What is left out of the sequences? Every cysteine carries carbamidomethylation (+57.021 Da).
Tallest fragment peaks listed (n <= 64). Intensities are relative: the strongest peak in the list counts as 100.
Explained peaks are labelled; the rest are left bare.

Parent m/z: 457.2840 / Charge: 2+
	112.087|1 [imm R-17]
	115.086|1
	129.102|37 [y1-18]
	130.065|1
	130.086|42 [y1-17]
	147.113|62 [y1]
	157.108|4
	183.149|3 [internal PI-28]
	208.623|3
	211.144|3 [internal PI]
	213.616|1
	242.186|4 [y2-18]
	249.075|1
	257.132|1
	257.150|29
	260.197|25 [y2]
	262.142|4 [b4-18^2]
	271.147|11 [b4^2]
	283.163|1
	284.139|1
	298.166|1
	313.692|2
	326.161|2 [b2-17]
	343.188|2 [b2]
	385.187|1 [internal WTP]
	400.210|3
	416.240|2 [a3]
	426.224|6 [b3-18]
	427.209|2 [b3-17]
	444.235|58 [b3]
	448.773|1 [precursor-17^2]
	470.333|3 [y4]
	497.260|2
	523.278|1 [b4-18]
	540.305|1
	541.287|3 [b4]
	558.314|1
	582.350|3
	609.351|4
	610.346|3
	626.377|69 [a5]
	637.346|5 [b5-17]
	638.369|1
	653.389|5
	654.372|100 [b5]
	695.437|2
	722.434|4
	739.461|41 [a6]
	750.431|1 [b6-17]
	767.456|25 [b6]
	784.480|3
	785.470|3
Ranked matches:
  RWTPIIK	firm
Elemental formula: C44H72N12O9
Theoretical neutral mass: 912.5545 Da
Mass error: -1.2 ppm
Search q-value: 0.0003
Organism: Bos taurus
Cleavage: one end was not made by the enzyme
Residues the ladder does not order: R1-W2

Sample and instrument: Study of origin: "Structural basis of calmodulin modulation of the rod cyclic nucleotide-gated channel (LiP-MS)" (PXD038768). The sample derives from Bos taurus. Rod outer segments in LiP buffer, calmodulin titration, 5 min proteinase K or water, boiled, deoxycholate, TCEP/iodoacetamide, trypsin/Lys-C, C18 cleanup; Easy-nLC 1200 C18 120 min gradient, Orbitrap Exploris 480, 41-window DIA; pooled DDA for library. Sample details: material: rod outer segment membranes. The peptides come from proteins digested with trypsin. Measured on Orbitrap Exploris 480 (HCD).